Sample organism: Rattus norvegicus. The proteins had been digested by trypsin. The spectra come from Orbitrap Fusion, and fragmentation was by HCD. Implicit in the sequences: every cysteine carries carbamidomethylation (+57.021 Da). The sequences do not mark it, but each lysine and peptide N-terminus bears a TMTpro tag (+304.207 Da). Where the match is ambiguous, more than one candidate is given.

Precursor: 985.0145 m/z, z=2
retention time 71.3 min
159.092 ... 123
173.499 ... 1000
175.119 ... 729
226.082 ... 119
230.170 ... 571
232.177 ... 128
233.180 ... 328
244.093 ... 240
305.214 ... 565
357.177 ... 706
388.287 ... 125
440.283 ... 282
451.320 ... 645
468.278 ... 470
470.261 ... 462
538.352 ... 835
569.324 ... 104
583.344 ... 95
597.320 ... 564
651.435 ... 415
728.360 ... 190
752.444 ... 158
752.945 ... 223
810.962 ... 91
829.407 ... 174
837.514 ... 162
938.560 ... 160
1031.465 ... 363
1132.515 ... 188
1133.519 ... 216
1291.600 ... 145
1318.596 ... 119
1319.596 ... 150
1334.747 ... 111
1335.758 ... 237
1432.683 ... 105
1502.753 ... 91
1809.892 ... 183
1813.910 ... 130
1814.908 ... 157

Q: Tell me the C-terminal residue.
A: Lysine, K.

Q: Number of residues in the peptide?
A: Residues: 11.

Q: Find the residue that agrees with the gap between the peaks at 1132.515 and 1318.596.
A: The observed gap, 186.081, agrees with the residue mass of tryptophan (W), 186.079.

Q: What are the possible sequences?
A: YEMTSDTWISK
Probability correct: 99%
Other contenders: -

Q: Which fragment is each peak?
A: 159.092 imm W, 305.214 whole tag, 440.283 a1, 451.320 y1, 468.278 b1, 538.352 y2, 569.324 a2, 597.320 b2, 651.435 y3, 728.360 b3, 829.407 b4, 837.514 y4, 938.560 y5, 1031.465 b6, 1132.515 b7, 1133.519 b7 iso1, 1318.596 b8, 1319.596 b8 iso1

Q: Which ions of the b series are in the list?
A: b1, b2, b3, b4, b6, b7 and b8.

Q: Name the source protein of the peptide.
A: Inactive dipeptidyl peptidase 10 (Dpp10, Q6Q629), residues 360 to 370; the same sequence is also encoded elsewhere (other genes: 1).

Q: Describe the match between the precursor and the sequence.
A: The theoretical value, m/z 985.0153, yields a relative error of -0.8 ppm.